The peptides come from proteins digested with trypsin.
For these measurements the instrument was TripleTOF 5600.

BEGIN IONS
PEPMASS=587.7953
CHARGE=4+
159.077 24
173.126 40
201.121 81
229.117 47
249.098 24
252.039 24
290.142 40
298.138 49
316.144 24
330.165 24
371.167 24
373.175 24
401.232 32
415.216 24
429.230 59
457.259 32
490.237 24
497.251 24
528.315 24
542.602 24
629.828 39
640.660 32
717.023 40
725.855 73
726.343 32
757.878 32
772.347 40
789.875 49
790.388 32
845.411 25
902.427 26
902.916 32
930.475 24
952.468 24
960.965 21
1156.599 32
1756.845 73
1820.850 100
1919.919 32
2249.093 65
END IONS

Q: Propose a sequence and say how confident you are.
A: VTDLVNQQQTLEEKM(+15.99)REDR
Conf.: high
Close rivals: none

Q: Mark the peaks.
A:
173.126	a2
201.121	b2
229.117	int(DL)
290.142	y2
298.138	b3-H2O
316.144	b3
330.165	int(TDL)
371.167	int(NQQ)
429.230	b4
490.237	y7 2+
725.855	y11 2+
757.878	y12-CH4SO 2+
789.875	y12 2+
845.411	y13-NH3 2+
902.427	y14-NH3 2+
1756.845	b15-NH3
1820.850	y14
1919.919	y15
2249.093	y18

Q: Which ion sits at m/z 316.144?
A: Assignment for m/z 316.144: b3, i.e. the first 3 residues (VTD), charge 1+.

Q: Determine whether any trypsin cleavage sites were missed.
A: Yes, 2; the enzyme did not cut after K14 and R16.